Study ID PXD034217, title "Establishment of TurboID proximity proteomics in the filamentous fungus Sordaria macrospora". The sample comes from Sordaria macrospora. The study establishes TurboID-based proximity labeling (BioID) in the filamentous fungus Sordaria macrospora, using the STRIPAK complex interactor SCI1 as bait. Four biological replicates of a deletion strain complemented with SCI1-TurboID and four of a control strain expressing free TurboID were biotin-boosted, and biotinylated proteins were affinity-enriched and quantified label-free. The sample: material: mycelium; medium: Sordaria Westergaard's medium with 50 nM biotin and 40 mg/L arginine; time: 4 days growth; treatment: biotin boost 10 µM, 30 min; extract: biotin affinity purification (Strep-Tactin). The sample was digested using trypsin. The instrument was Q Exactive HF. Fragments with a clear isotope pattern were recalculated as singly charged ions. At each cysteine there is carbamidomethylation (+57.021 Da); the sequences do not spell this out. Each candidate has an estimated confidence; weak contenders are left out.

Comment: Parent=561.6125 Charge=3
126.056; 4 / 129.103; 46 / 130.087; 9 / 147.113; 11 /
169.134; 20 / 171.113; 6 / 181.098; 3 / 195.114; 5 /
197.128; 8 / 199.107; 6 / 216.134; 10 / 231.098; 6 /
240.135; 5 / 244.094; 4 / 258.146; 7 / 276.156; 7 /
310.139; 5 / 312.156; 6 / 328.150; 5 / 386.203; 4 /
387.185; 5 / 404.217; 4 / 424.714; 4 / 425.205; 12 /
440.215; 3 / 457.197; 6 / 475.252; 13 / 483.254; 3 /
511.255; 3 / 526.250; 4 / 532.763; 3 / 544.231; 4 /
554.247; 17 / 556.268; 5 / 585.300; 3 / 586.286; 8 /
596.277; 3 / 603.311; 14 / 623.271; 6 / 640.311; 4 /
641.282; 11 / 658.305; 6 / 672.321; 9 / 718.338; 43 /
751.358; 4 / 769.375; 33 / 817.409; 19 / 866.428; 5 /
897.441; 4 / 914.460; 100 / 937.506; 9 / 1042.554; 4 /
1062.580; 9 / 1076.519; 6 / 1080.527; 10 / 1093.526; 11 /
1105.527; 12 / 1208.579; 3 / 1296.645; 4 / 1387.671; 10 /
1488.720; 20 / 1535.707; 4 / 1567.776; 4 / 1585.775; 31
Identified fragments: y1 (147.113); y2 (276.156); y3 (404.217); y4 (475.252); y5 (603.311); y6 (718.338); y7 (817.409); y8 (914.460); y9 (1042.554); y12 (1387.671); y13 (1488.720); y14 (1585.775); b2 (195.114); b4 (425.205); b5 (554.247); b6 (641.282); b7 (769.375); b8 (866.428); b9++ (483.254); b10 (1080.527); b11 (1208.579); b12++ (640.311); y1-H2O (129.103); y1-NH3 (130.087); y2-H2O (258.146); y3-H2O (386.203); y3-NH3 (387.185); y5-H2O (585.300); y5-NH3 (586.286); y8-NH3 (897.441); y14-H2O (1567.776); b6-H2O (623.271); b7-H2O (751.358); b8-H2O++ (424.714); b11-NH3++ (596.277); a5 (526.250); int PV-CO (169.134); int PT-CO (171.113); int PT-H2O (181.098); int PV (197.128); int PT (199.107); int SK (216.134); int TE (231.098); int DQ (244.094); int PTE-H2O (310.139); int PVD (312.156); int PTE (328.150); int PVDQ (440.215); int PTEE (457.197); int PVDQA (511.255); int PTEESK (672.321)
Candidate: PPTEESKPVDQAQEK
How sure: 99%
Also possible: none in contention
Modified residues: none
Mass error: -0.1 ppm
Cleavages seen: 14 of 14
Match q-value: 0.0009
Protein: Glycylpeptide N-tetradecanoyltransferase (SMACR_07452, A0A8S8ZCQ8)
Protein positions: 2-16
Neutral mass: 1681.816 Da
Residues whose order the peaks leave open: none